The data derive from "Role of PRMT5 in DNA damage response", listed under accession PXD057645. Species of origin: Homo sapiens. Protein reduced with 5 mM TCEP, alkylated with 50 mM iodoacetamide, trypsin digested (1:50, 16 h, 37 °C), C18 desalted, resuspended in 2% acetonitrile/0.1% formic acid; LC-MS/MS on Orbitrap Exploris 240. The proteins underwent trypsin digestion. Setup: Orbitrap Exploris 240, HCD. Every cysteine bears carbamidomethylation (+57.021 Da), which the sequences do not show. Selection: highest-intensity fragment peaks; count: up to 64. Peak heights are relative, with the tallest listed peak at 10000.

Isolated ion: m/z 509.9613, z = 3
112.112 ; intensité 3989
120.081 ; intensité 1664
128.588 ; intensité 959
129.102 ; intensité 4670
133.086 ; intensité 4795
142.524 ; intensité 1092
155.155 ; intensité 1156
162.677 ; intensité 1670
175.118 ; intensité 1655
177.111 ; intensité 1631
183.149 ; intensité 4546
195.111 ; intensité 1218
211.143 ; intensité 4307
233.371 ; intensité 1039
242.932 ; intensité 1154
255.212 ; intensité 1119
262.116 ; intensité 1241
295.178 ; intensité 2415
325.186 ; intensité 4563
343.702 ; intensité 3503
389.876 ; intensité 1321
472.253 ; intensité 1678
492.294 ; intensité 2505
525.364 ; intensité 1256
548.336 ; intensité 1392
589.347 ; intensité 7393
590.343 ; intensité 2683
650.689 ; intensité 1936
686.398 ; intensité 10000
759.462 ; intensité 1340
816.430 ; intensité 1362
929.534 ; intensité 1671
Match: (+26)-IANFKIEPPGLFR
Match probability: 0.90
Modified residues: an acetaldehyde adduct on the N-terminus
Theoretical neutral mass: 1526.8609 Da
Precursor mass error: +0.7 ppm
Explained intensity: 61%
Cleavages seen: 7 of 12
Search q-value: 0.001
Source protein: DNA topoisomerase 1 (TOP1, P11387)
Location: 350-362
Neutral mass: 1526.862 Da
Identified fragments: 112.112 is a1; 120.081 is F immonium; 175.118 is y1; 183.149 is a2; 195.111 is internal-PP; 211.143 is b2; 262.116 is internal-NF; 295.178 is y5(2+); 325.186 is b3; 343.702 is y6(2+); 472.253 is b4; 492.294 is y4; 589.347 is y5; 686.398 is y6